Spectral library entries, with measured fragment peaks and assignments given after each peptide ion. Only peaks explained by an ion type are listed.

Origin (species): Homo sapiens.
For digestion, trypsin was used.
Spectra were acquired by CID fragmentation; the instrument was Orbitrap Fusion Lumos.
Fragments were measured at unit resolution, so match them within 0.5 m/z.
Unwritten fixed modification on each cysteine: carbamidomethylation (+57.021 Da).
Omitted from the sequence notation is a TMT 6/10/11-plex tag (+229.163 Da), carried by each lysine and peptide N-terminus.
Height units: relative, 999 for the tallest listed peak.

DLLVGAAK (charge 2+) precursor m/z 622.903
345.2 321 b1
376.3 465 y1
430.4 116 a2 or y2-NH3
447.3 243 y2
458.3 315 b2
518.4 149 y3
571.4 814 b3
575.4 999 y4
576.3 51 y4 isotope
614.0 362 parent-H2O^2
642.5 53 a4
670.5 623 b4
674.5 744 y5
675.6 54 y5 isotope
727.5 145 b5
770.5 82 y6-NH3 or a6
787.6 335 y6
798.5 222 b6
869.6 276 b7
900.6 242 y7
Confidence in the match: 99%

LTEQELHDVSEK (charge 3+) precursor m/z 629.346
376.3 158 y1
472.3 304 y6^2 or b6^2
505.4 157 y2
528.9 163 y7^2
540.9 296 b7^2
573.4 71 b3
592.4 572 y3
598.4 999 b8^2
623.5 95 parent-H2O^3
648.0 303 b9^2
657.5 42 y9^2
691.5 452 y4
692.4 29 y4 isotope
701.5 54 b4
756.1 66 b11^2
788.5 30 y5-H2O
806.5 517 y5
807.5 53 y5 isotope
830.5 412 b5
831.5 35 b5 isotope
943.6 589 y6 or b6
Confidence in the match: 99%

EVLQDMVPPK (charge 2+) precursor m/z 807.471
331.3 23 a1
359.2 56 b1
376.4 331 y1
430.3 19 a2
458.3 69 b2
473.3 77 y2
552.4 44 y3-H2O
570.4 893 y3
571.4 125 b3
669.5 87 y4
699.5 116 b4
786.5 76 a5
798.7 140 parent-H2O^2
800.6 34 y5
814.6 190 b5
915.5 62 y6
945.6 296 b6
946.5 22 b6 isotope
1016.6 65 a7
1043.6 84 y7
1044.7 999 b7
1141.6 20 b8
1156.7 43 y8
1255.8 29 y9
1256.7 20 y9 isotope
Confidence in the match: 99%

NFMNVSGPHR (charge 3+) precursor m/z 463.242
175.1 98 y1
277.2 155 y5^2
326.8 77 y6^2
383.7 59 y7^2
409.3 187 y3
418.3 280 b5^2
440.3 68 y8-H2O^2
448.3 84 y4-H2O
449.3 116 y8^2 or y4-NH3
457.5 650 parent-H2O^3
491.4 277 b2
553.3 999 y5
554.3 54 y5 isotope
607.4 113 b9^2
622.4 214 b3
652.4 104 y6
736.4 650 b4
737.4 54 b4 isotope
766.5 99 y7
835.5 115 b5
Confidence in the match: 99%

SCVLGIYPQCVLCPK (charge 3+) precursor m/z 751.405
376.3 132 y1
377.3 32 y1 isotope
473.4 999 y2
474.3 387 y2 isotope
512.1 60 b7^2
576.5 77 b3
616.2 550 y8^2
633.4 357 y3
634.4 192 y3 isotope
689.6 54 b4
697.7 172 y9^2
704.6 128 b10^2
810.8 179 b12^2
845.7 98 y5
859.6 460 b6
890.9 121 b13^2
1022.7 325 b7
1230.7 33 y8
Confidence in the match: 99%